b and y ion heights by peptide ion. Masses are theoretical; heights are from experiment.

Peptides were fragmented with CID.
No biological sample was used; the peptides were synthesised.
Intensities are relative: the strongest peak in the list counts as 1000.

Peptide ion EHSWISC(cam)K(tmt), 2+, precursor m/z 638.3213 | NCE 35
<623.338, 1000> <y3>
<1009.534, 460> <y6>
<736.422, 450> <y4>
<922.502, 330> <y5>
<536.306, 210> <y2>
<376.276, 190> <y1>
<653.304, 190> <b5>
<267.109, 180> <b2>
<573.800, 150> <y7(2+)>
<354.141, 110> <b3>
<540.220, 80> <b4>
<740.336, 80> <b6>
<505.271, 60> <y6(2+)>
<900.367, 30> <b7>
<461.755, 20> <y5(2+)>
<368.715, 10> <y4(2+)>
<450.687, 10> <b7(2+)>

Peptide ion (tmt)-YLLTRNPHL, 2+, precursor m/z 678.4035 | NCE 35
<612.856, 1000> <b8(2+)>
<495.800, 375> <b6(2+)>
<963.573, 312> <y8>
<850.489, 250> <y7>
<393.234, 234> <b1>
<506.318, 219> <b2>
<737.405, 203> <y6>
<990.593, 203> <b6>
<438.779, 188> <b5(2+)>
<544.327, 172> <b7(2+)>
<619.402, 172> <b3>
<876.550, 141> <b5>
<366.214, 109> <y3>
<482.290, 94> <y8(2+)>
<720.449, 94> <b4>
<269.161, 78> <y2>
<636.358, 62> <y5>
<480.257, 31> <y4>
<1087.646, 31> <b7>

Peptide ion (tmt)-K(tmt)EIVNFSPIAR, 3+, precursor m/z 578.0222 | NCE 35
<359.240, 1000> <y3>
<638.887, 702> <b7(2+)>
<415.281, 476> <b3(2+)>
<521.837, 405> <b5(2+)>
<595.371, 369> <b6(2+)>
<779.474, 345> <b10(2+)>
<804.436, 298> <y7>
<464.815, 250> <b4(2+)>
<903.505, 250> <y8>
<543.325, 179> <y5>
<743.955, 179> <b9(2+)>
<690.393, 167> <y6>
<456.293, 143> <y4>
<1016.589, 107> <y9>
<345.700, 95> <y6(2+)>
<687.413, 95> <b8(2+)>
<175.119, 71> <y1>
<294.218, 71> <b1(2+)>
<587.428, 48> <b1>
<829.555, 48> <b3>
<1145.631, 48> <y10>
<716.471, 36> <b2>
<928.623, 36> <b4>
<1042.666, 24> <b5>
<1276.767, 24> <b7>
<246.156, 12> <y2>
<402.722, 12> <y7(2+)>
<1189.734, 12> <b6>

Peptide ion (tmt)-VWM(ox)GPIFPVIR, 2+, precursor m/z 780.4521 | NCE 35
<329.239, 1000> <b1>
<898.551, 1000> <y8>
<515.318, 667> <b2>
<1076.580, 667> <b7>
<1231.666, 667> <y10>
<484.324, 333> <y4>
<841.529, 333> <y7>

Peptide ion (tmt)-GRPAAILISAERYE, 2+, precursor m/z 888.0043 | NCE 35
<732.946, 1000> <b12(2+)>
<1332.716, 860> <y12>
<814.478, 650> <b13(2+)>
<867.421, 420> <y7>
<1308.784, 350> <b11>
<467.225, 240> <y3>
<654.896, 220> <b11(2+)>
<443.293, 200> <b2>
<1021.672, 170> <b8>
<754.337, 130> <y6>
<908.588, 130> <b7>
<554.856, 120> <b9(2+)>
<795.504, 100> <b6>
<1179.741, 100> <b10>
<511.340, 90> <b8(2+)>
<980.505, 90> <y8>
<590.374, 80> <b10(2+)>
<1108.704, 80> <b9>
<454.798, 60> <b7(2+)>
<1093.589, 60> <y9>
<667.305, 50> <y5>
<744.912, 50> <y13(2+)>
<1164.626, 50> <y10>
<611.383, 40> <b4>
<682.420, 40> <b5>
<287.192, 30> <b1>
<540.346, 30> <b3>
<596.267, 30> <y4>
<666.862, 30> <y12(2+)>
<311.124, 20> <y2>
<547.298, 20> <y9(2+)>
<582.817, 20> <y10(2+)>
<1235.663, 20> <y11>
<618.335, 10> <y11(2+)>

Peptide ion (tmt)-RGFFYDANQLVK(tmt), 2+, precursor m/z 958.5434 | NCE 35
<901.567, 1000> <y6>
<1015.520, 850> <b6>
<1016.594, 380> <y7>
<376.276, 290> <y1>
<1540.811, 230> <b11>
<508.264, 110> <b6(2+)>
<1530.815, 100> <y11>
<386.271, 90> <b1>
<770.909, 90> <b11(2+)>
<830.530, 90> <y5>
<588.428, 80> <y3>
<1441.743, 80> <b10>
<475.344, 70> <y2>
<900.493, 70> <b5>
<737.430, 50> <b4>
<1328.658, 50> <b9>
<664.833, 40> <b9(2+)>
<716.487, 40> <y4>
<1200.600, 30> <b8>
<1326.725, 30> <y9>
<600.804, 20> <b8(2+)>
<721.375, 10> <b10(2+)>

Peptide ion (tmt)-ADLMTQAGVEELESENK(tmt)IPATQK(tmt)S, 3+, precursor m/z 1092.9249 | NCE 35
<860.504, 1000> <y6>
<1152.593, 720> <b17(2+)>
<1209.135, 600> <b18(2+)>
<973.588, 340> <y7>
<960.502, 230> <b7>
<1431.270, 230> <y22(2+)>
<830.985, 200> <y11(2+)>
<1017.524, 200> <b8>
<416.234, 190> <b2>
<1374.677, 190> <b11>
<889.465, 170> <b6>
<1194.655, 170> <y18(2+)>
<1081.091, 160> <y15(2+)>
<529.318, 150> <b3>
<1016.570, 150> <y14(2+)>
<1309.208, 150> <y20(2+)>
<952.049, 130> <y13(2+)>
<1159.136, 120> <y17(2+)>
<1293.180, 120> <b20(2+)>
<1116.592, 110> <b9>
<722.948, 100> <y9(2+)>
<660.359, 90> <b4>
<692.414, 90> <y4>
<1245.635, 90> <b10>
<591.366, 80> <y3>
<787.469, 80> <y10(2+)>
<761.406, 70> <b5>
<1444.889, 70> <y9>
<1616.804, 70> <b13>
<1487.761, 60> <b12>
<382.229, 50> <y5(2+)>
<1330.846, 50> <y8>
<1343.704, 50> <b21(2+)>
<665.927, 40> <y8(2+)>
<895.507, 40> <y12(2+)>
<1488.784, 40> <y23(2+)>
<463.308, 30> <y2>
<487.298, 30> <y7(2+)>
<763.451, 30> <y5>
<1258.684, 30> <y19(2+)>
<1407.733, 30> <b22(2+)>
<1703.836, 30> <b14>
<1130.625, 20> <y16(2+)>
<1660.963, 20> <y11>
<1832.879, 20> <b15>
<1257.662, 10> <b19(2+)>
<1573.931, 10> <y10>

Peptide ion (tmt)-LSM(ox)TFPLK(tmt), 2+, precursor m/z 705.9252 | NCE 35
<586.413, 1000> <y3>
<376.276, 418> <y1>
<678.369, 418> <b4>
<825.438, 400> <b5>
<733.481, 345> <y4>
<343.254, 309> <b1>
<1068.596, 273> <y7>
<834.529, 218> <y5>
<430.286, 182> <b2>
<1035.575, 182> <b7>
<577.322, 109> <b3>
<489.360, 91> <y2>
<981.564, 73> <y6>
<922.491, 36> <b6>

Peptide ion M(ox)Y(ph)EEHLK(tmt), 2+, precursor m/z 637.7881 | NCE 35
<376.276, 1000> <y1>
<489.360, 680> <y2>
<626.419, 570> <y3>
<899.300, 520> <b6>
<786.216, 360> <b5>
<755.461, 300> <y4>
<391.072, 190> <b2>
<884.504, 190> <y5>
<520.115, 180> <b3>
<649.158, 90> <b4>
<442.756, 80> <y5(2+)>
<564.270, 80> <y6(2+)>
<378.234, 50> <y4(2+)>
<1127.534, 20> <y6>